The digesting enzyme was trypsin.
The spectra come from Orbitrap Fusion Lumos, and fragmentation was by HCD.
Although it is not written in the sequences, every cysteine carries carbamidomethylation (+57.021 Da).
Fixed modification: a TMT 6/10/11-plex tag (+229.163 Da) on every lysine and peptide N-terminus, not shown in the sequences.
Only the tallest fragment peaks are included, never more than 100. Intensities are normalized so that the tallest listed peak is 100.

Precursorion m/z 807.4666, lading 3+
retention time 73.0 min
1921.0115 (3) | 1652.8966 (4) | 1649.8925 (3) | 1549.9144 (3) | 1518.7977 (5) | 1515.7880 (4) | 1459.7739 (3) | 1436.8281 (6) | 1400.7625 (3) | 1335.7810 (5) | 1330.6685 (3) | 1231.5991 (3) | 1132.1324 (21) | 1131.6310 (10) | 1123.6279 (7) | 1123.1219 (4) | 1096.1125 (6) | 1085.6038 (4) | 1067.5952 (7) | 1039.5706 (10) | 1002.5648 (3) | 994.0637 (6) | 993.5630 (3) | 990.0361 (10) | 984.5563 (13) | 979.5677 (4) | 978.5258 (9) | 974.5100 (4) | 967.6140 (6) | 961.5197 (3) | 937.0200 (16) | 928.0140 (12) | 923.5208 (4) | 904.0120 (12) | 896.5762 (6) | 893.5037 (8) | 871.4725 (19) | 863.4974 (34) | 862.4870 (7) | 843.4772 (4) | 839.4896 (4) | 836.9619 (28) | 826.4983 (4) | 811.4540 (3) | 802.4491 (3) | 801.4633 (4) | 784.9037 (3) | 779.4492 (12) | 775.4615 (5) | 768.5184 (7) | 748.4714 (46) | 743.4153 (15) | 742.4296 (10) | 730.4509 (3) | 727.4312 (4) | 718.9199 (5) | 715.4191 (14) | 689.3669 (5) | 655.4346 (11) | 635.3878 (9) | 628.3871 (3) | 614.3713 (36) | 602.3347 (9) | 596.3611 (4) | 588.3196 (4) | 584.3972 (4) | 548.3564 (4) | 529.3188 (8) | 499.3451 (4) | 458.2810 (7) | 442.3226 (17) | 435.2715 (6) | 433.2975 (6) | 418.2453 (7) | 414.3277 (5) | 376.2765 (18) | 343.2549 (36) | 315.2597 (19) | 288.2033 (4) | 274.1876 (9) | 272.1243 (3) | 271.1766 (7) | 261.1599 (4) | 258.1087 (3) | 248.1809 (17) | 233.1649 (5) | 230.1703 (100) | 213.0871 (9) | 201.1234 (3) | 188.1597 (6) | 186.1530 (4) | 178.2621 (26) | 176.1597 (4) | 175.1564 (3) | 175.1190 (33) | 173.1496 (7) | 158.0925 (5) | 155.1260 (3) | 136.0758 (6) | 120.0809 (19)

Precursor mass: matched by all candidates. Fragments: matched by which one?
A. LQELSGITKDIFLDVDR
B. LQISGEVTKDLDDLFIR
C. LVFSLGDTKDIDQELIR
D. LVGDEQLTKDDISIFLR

D, that is, LVGDEQLTKDDISIFLR.

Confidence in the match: secure
Fragment assignments: imm. F at 120.0809; y_1-NH3 at 158.0925; y_1 at 175.1190; int(IS) at 201.1234; cleaved tag at 230.1703; int(IF-CO) at 233.1649; int(EQ) at 258.1087; int(IF) at 261.1599; y_2-NH3 at 271.1766; int(VGD) at 272.1243; y_2 at 288.2033; a_1 at 315.2597; b_1 at 343.2549; a_2 at 414.3277; y_3-NH3 at 418.2453; y_3 at 435.2715; b_2 at 442.3226; b_3 at 499.3451; y_4 at 548.3564; int(KDD) at 588.3196; b_4-H2O at 596.3611; b_4 at 614.3713; y_5 at 635.3878; int(TKDD) at 689.3669; a_5 at 715.4191; y_10++ at 718.9199; b_5 at 743.4153; y_6 at 748.4714; y_11++ at 775.4615; b_10++ at 779.4492; parent-H2O+++ at 801.4633; b_11++ at 836.9619; y_12++ at 839.4896; a_6 at 843.4772; y_7 at 863.4974; b_6 at 871.4725; b_12++ at 893.5037; y_13++ at 904.0120; b_13-H2O++ at 928.0140; b_13++ at 937.0200; y_14++ at 961.5197; y_8 at 978.5258; b_7 at 984.5563; y_15++ at 990.0361; b_14++ at 993.5630; b_14++ iso1 at 994.0637; y_16++ at 1039.5706; b_8-H2O at 1067.5952; b_8 at 1085.6038; b_16++ at 1123.6279; y_9 at 1335.7810; y_10 at 1436.8281; y_11 at 1549.9144